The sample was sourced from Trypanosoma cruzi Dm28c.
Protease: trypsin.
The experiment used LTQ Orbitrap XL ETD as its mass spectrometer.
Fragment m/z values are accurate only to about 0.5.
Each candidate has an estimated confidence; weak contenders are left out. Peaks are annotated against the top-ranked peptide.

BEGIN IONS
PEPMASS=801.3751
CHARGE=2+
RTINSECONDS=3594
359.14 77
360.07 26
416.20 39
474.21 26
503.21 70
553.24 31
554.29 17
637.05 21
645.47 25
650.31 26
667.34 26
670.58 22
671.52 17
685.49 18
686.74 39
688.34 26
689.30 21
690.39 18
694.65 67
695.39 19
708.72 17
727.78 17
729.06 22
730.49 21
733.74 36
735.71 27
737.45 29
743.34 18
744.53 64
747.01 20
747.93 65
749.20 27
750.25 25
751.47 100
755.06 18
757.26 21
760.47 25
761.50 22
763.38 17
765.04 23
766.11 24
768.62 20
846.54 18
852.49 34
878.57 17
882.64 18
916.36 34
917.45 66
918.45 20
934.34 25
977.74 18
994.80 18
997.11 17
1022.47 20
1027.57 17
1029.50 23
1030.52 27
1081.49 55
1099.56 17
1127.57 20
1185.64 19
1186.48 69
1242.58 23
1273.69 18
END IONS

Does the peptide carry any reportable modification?
Yes, list acetylation on the N-terminus.

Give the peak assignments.
y4 416.20 | y5 +S 503.21 | y6 +F 650.31 | y7 +T 751.47 | y8 +T 852.49 | y10 +GL 1022.47 | y11 +Y 1185.64 | b10 1099.56 | b11 +S 1186.48 | b9-H2O 934.34 | b10-H2O 1081.49

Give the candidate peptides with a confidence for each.
[Acetyl]-SESAYGLTTFSPSGR
Estimated probability: 99%

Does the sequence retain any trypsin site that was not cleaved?
None were missed.

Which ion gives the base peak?
m/z 751.47 = y7; the last 7 residues (TFSPSGR), charge 1+.